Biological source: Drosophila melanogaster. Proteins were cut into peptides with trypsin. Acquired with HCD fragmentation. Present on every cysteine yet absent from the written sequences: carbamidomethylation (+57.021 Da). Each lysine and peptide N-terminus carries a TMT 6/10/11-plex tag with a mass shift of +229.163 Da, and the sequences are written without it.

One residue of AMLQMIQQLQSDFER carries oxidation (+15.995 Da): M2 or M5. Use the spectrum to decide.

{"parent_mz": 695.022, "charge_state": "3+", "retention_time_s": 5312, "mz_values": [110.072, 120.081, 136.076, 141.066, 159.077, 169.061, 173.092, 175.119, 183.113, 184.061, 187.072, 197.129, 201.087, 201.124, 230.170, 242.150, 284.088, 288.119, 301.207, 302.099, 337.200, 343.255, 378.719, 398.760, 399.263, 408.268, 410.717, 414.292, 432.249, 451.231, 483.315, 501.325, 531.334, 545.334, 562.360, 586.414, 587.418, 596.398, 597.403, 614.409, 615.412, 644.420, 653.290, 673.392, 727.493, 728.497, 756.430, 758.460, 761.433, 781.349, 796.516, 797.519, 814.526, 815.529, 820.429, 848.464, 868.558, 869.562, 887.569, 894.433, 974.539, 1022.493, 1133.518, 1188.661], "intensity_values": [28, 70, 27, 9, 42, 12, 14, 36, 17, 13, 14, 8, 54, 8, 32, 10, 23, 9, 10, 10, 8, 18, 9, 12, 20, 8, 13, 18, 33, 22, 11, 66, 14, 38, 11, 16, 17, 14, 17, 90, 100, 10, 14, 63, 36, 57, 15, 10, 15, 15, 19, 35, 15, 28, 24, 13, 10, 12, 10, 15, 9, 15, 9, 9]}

site: M5 | peptide: AMLQM[Oxidation]IQQLQSDFER. Judged by b2 at 432.249, b3 at 545.334 and b4 at 673.392, the fit is to M5 and not to M2.

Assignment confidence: very high, 99%
Matched peaks: 175.119 (y1), 451.231 (y3), 653.290 (y5), 781.349 (y6), 894.433 (y7), 1022.493 (y8), 301.207 (b1), 432.249 (b2), 545.334 (b3), 673.392 (b4), 820.429 (b5), 1133.518 (y9-NH3), 756.430 (b5-CH4SO), 120.081 (imm(F)), 230.170 (intact tag)